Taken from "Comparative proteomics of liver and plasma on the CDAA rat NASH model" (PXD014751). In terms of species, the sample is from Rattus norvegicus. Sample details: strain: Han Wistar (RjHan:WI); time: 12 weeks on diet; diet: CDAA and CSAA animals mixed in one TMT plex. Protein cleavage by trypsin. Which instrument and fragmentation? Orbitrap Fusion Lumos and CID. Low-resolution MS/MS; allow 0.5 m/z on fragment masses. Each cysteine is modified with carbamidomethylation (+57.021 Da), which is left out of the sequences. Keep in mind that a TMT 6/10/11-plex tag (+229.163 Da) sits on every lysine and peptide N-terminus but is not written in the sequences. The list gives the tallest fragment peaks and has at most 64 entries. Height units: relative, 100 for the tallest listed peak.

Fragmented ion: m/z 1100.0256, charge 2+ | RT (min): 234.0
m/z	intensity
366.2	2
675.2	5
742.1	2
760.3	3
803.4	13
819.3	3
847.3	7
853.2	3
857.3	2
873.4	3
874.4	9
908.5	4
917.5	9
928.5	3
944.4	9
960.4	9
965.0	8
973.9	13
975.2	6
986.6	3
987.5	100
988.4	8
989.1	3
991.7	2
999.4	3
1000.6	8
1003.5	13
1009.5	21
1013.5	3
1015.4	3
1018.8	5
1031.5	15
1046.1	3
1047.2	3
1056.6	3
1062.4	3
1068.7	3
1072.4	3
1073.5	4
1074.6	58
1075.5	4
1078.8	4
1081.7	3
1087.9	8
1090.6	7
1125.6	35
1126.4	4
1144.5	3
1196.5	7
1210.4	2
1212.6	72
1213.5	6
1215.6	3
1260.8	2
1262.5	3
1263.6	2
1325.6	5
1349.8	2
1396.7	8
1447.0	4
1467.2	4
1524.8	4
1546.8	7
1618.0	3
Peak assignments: 987.5 b7+, 1212.6 y11+, 1074.6 b8+, 1125.6 y10+, 803.4 b5+, 874.4 b6+, 1396.7 y13+, 988.4 b7+ isotope, 1546.8 b12+, 1213.5 y11+ isotope, 1325.6 y12+, 675.2 b4+, 1126.4 y10+ isotope, 1524.8 y14+, 1075.5 b8+ isotope, 1056.6 b8-H2O+, 366.2 y3+, 857.3 b6-NH3+
Suggested sequence: ENMAQALSPDM(ox)LATDLAY
ID confidence: strong
Alternative assignments: -
Modified residues: oxidation on M11
Elemental formula: C91[13C]4H152N21[15N]O33S2
Calculated mass: 2198.0438 Da
Mass error: -3.3 ppm
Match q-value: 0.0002
Organism: Rattus norvegicus
Cleavage: one end was not made by the enzyme
Order taken from the database: E1-A4, P9-L12, A13-D15, L16-Y18